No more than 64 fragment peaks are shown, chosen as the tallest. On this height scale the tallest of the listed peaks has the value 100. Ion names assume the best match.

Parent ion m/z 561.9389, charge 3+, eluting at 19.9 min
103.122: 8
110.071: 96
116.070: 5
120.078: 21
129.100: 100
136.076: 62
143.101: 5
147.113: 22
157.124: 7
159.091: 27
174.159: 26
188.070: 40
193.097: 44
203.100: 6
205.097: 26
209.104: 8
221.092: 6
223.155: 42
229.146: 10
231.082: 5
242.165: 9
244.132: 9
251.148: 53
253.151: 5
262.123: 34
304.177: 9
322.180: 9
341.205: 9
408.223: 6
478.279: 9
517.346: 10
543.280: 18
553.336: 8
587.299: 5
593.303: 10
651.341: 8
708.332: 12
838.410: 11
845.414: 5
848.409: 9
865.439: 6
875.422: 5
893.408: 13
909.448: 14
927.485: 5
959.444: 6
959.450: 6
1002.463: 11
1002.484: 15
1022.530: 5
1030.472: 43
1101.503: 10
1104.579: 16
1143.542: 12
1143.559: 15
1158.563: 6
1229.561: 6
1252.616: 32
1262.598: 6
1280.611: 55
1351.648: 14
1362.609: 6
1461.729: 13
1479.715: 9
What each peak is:
m/z 205.097: y1
m/z 262.123: y2
m/z 848.409: y8
m/z 1362.609: y13
m/z 251.148: b2
m/z 478.279: b5
m/z 593.303: b6
m/z 708.332: b7
m/z 893.408: b9
m/z 1030.472: b10
m/z 1143.559: b11
m/z 1280.611: b12
m/z 1351.648: b13
m/z 1479.715: b15
m/z 959.450: y9-NH3
m/z 304.177: b3-H2O
m/z 1262.598: b12-H2O
m/z 223.155: a2
m/z 1252.616: a12
m/z 209.104: int(HA)
m/z 110.071: H immonium
m/z 159.091: W immonium
Matches:
1) HLAGVDDQGHLHAAGW, 99%
Modified residues: none | Chemical formula: C74H106N24O22 | Error: +2.1 ppm | Explained intensity: 47% | Backbone bonds with an ion: 13 of 15 | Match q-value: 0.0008 | Order not shown by the fragments: H1-L2, G4-V5

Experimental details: Cleavage enzyme: trypsin.